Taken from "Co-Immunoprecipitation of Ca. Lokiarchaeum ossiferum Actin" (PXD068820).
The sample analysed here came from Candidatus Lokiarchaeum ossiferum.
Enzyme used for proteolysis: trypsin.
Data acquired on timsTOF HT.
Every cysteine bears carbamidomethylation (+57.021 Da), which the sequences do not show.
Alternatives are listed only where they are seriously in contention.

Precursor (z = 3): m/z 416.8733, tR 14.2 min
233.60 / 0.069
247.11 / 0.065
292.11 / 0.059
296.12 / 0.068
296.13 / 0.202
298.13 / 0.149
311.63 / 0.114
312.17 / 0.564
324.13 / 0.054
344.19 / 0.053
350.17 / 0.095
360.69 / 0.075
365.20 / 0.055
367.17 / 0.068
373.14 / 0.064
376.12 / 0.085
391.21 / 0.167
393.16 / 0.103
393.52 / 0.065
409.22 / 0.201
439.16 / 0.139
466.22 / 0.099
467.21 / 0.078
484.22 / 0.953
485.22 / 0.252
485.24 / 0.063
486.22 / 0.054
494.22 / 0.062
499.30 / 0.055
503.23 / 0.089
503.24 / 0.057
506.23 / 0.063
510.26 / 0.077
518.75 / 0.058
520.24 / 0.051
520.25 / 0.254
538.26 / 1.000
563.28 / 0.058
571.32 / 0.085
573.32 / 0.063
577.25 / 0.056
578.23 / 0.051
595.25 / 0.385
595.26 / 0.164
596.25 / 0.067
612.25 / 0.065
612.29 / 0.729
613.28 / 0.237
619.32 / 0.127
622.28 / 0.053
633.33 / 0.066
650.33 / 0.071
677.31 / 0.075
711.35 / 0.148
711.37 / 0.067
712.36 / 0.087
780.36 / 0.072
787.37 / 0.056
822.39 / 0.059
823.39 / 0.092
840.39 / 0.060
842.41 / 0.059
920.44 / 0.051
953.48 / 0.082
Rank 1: GHTIEVQGDHR [very high, 99%]
Molecular formula: C51H81N19O18
Error: -2.1 ppm
Bond coverage: 7 of 10
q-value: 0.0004
Protein: Protein translation factor SUI1 (NEF87_004695, A0ABY6HYB3)
Organism: Candidatus Lokiarchaeum
Precursor neutral mass: 1247.598 Da
Ion assignments: 312.17 is y2, 484.22 is y4, 612.29 is y5, 711.35 is y6, 840.39 is y7, 953.48 is y8, 296.13 is b3, 409.22 is b4, 538.26 is b5, 822.39 is b8, 466.22 is y4-H2O, 595.25 is y5-NH3, 298.13 is y5-NH3²⁺, 391.21 is b4-H2O, 520.25 is b5-H2O, 619.32 is b6-H2O, 510.26 is a5